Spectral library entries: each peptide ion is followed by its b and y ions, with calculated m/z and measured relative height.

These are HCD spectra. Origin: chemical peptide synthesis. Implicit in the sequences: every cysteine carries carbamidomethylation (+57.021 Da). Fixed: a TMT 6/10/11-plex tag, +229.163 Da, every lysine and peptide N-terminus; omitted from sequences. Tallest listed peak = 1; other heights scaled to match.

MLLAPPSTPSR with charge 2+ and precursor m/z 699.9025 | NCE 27
658.416|1.000 <b4>
741.389|0.840 <y7>
361.211|0.570 <b1>
587.379|0.570 <b3>
474.295|0.510 <b2>
812.426|0.290 <y8>
925.510|0.180 <y9>
1038.594|0.160 <y10>
359.204|0.100 <y3>
644.336|0.060 <y6>
1040.601|0.060 <b8>
371.198|0.020 <y7++>
460.251|0.020 <y4>
755.469|0.020 <b5>
939.553|0.020 <b7>
1224.686|0.020 <b10>
547.283|0.010 <y5>

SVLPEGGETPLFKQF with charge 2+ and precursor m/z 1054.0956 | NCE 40
416.271|1.000 <b2>
317.202|0.840 <b1>
529.355|0.490 <b3>
1008.608|0.150 <y6>
651.403|0.140 <y3>
798.471|0.100 <y4>
755.450|0.050 <b5>
998.536|0.040 <b8>
1099.583|0.030 <b9>
1109.656|0.030 <y7>
869.493|0.020 <b7>
911.555|0.020 <y5>
1352.741|0.020 <y10>
1578.837|0.020 <y12>
812.472|0.010 <b6>

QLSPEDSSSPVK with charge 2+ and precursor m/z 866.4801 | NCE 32
558.345|1.000 <b3>
358.229|0.810 <b1>
1174.615|0.750 <y9>
833.493|0.710 <y6>
572.397|0.660 <y3>
899.467|0.660 <b6>
376.276|0.650 <y1>
471.313|0.600 <b2>
1261.647|0.400 <y10>
1374.731|0.320 <y11>
659.429|0.220 <y4>
1160.563|0.200 <b9>
948.520|0.150 <y7>
1356.684|0.150 <b11>
746.461|0.120 <y5>
784.440|0.110 <b5>
1073.531|0.100 <b8>
986.499|0.070 <b7>
587.811|0.040 <y9++>
1077.562|0.030 <y8>
475.344|0.020 <y2>

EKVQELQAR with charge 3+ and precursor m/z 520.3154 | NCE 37
175.119|1.000 <y1>
536.824|0.719 <b5++>
593.366|0.406 <b6++>
657.395|0.359 <b7++>
472.302|0.234 <b4++>
408.273|0.203 <b3++>
487.299|0.203 <y4>
692.914|0.203 <b8++>
600.867|0.188 <y8++>
358.739|0.141 <b2++>
744.400|0.125 <y6>
616.341|0.094 <y5>
843.468|0.094 <y7>
359.213|0.078 <b1>
374.215|0.047 <y3>
246.156|0.031 <y2>
422.238|0.016 <y7++>

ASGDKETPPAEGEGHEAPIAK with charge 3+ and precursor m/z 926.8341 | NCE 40
657.450|1.000 <y4>
376.276|0.550 <y1>
447.313|0.510 <y2>
728.487|0.420 <y5>
560.288|0.360 <b4>
1046.588|0.270 <b6>
1147.636|0.240 <b7>
857.529|0.230 <y6>
301.207|0.170 <b1>
864.446|0.170 <b13++>
892.957|0.120 <b14++>
771.414|0.110 <b11++>
816.433|0.100 <y14++>
961.486|0.100 <b15++>
523.798|0.090 <b6++>
574.322|0.090 <b7++>
706.893|0.090 <b10++>
429.268|0.080 <y6++>
1051.610|0.080 <y8>
388.239|0.070 <b2>
1026.008|0.070 <b16++>
917.546|0.060 <b5>

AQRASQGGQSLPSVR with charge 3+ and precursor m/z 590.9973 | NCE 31
657.360|1.000 <b11++>
175.119|0.838 <y1>
458.272|0.595 <y4>
600.818|0.595 <b10++>
749.402|0.514 <b13++>
658.388|0.487 <y6>
798.936|0.378 <b14++>
900.490|0.297 <y9>
557.302|0.243 <b9++>
293.187|0.162 <b3++>
843.468|0.135 <y8>
493.272|0.108 <b8++>
735.892|0.108 <y14++>
786.447|0.108 <y7>
229.640|0.081 <y4++>
436.251|0.081 <b6++>
1028.548|0.081 <y10>
1115.580|0.081 <y11>
1186.617|0.081 <y12>
274.187|0.054 <y2>
301.207|0.054 <b1>
328.706|0.054 <b4++>
372.222|0.054 <b5++>
429.266|0.054 <b2>
464.762|0.054 <b7++>
1313.712|0.054 <b11>
361.219|0.027 <y3>
705.886|0.027 <b12++>

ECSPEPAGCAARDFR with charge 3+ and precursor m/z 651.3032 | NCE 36
322.187|1.000 <y2>
815.861|0.900 <b13++>
832.371|0.310 <b5>
560.769|0.190 <y10++>
606.275|0.190 <b3>
175.119|0.100 <y1>
359.213|0.070 <b1>
519.243|0.060 <b2>
797.348|0.050 <y14++>
758.348|0.040 <b12++>
673.817|0.030 <y12++>
889.395|0.030 <b14++>
437.214|0.020 <y3>
717.333|0.020 <y13++>
1000.461|0.020 <b7>
1057.482|0.020 <b8>
1120.532|0.020 <y10>